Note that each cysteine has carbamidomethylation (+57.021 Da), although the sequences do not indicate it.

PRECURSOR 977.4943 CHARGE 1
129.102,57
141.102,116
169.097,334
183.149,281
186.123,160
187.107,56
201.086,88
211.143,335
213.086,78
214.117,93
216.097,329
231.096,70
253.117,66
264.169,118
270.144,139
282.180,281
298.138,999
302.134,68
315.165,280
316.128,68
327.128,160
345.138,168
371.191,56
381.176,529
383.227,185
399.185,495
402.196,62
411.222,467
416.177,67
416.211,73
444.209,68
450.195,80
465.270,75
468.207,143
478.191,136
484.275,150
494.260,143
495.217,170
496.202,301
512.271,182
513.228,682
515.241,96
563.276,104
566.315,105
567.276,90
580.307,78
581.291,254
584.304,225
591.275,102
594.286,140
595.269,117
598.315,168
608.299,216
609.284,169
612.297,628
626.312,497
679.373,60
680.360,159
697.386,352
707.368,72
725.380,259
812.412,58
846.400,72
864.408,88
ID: LPAETNVSF
Posterior probability: 99%
Calculated monoisotopic mass: 976.4866 Da
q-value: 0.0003
Source protein: Methylcytosine dioxygenase TET1 (TET1, Q8NFU7)
Location: 766-774
Ions assigned: a2 183.15 | b2 211.14 | y2 253.12 | b3 282.18 | internal PAE 298.14 | internal AET 302.13 | internal TNV 315.17 | internal ETN-18 327.13 | internal ETN 345.14 | a4 383.23 | internal PAET 399.19 | internal TNVS 402.20 | b4 411.22 | internal AETN 416.18 | internal ETNV 444.21 | a5 484.28 | b5-18 494.26 | b5 512.27 | internal PAETN 513.23 | y5 567.28 | a6 598.32 | b6-18 608.30 | b6-17 609.28 | internal PAETNV 612.30 | b6 626.31 | a7 697.39 | b7-18 707.37 | b7 725.38 | b8 812.41 | y8-18 846.40 | y8 864.41

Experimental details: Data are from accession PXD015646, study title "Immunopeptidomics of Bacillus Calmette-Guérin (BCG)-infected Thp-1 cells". PMA-differentiated THP-1 cells infected with BCG-GFP; lysis, immunoprecipitation with W6/32 (HLA class I), acid elution, RP-HPLC cleanup into two pooled fractions (odd/even); nanoLC-MS/MS on Orbitrap Fusion Lumos, HCD, searched with no enzyme specificity. Sample details: organism: Homo sapiens infected with Mycobacterium bovis BCG; strain: THP-1; material: macrophage-like cells (PMA-differentiated); treatment: infection with BCG-GFP; extract: HLA class I-bound peptides (W6/32 immunoprecipitation); fraction: pooled odd HPLC fractions. Protease treatment was omitted before the peptides were measured. For these measurements the instrument was Orbitrap Fusion Lumos.